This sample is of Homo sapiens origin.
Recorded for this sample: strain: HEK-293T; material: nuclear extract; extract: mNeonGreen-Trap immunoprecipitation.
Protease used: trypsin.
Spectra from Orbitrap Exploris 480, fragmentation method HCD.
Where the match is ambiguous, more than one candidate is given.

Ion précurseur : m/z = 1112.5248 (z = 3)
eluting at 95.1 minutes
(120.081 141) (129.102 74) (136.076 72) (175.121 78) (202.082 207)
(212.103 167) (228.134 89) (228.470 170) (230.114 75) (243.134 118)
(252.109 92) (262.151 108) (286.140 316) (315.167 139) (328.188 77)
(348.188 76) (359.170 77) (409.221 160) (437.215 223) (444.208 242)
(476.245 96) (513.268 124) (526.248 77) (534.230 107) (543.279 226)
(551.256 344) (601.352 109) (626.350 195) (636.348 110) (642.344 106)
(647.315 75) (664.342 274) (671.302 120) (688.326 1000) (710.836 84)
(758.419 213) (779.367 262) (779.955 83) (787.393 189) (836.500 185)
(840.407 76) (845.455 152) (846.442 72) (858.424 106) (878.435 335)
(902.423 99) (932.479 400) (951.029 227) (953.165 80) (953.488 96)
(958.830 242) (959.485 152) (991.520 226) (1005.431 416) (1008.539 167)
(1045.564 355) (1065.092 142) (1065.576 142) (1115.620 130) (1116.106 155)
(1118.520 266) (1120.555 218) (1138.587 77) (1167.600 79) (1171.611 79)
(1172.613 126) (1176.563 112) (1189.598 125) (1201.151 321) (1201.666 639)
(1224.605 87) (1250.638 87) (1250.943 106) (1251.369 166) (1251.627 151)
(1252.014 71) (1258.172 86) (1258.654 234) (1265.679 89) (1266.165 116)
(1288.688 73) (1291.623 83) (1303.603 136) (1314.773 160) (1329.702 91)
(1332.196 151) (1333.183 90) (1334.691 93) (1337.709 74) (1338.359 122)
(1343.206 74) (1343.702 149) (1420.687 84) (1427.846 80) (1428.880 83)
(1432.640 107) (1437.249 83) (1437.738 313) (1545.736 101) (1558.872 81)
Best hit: SNLEVVDTSTFGPESNILENAICDVPDQNSK
Match confidence: 99%
Next best: none found
Modified residues: none; Molecular formula: C140H223N37O55S; Theoretical neutral mass: 3334.5511 Da; Matched intensity: 28%; Bonds covered: 16 of 30; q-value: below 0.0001; Protein match: PHD finger protein 3 (PHF3, Q92576); Position in protein: 419-449; Species: Homo sapiens; Residues the ladder does not order: S1-N2, D7-T8, S9-I17, N20-A21, P26-D27, N29-K31
Peak assignments:
120.081,imm. F
129.102,y1-H2O
202.082,b2
230.114,y4-NH3^2
315.167,b3
328.188,int EVV
348.188,y3
444.208,b4
476.245,y4
526.248,b5-NH3
543.279,b5
551.256,y10-NH3^2
642.344,b6
671.302,y6-NH3
688.326,y6
787.393,y7
840.407,b8-H2O
858.424,b8
902.423,y8
1005.431,y9
1118.520,y10
1303.603,y12
1432.640,y13
1545.736,y14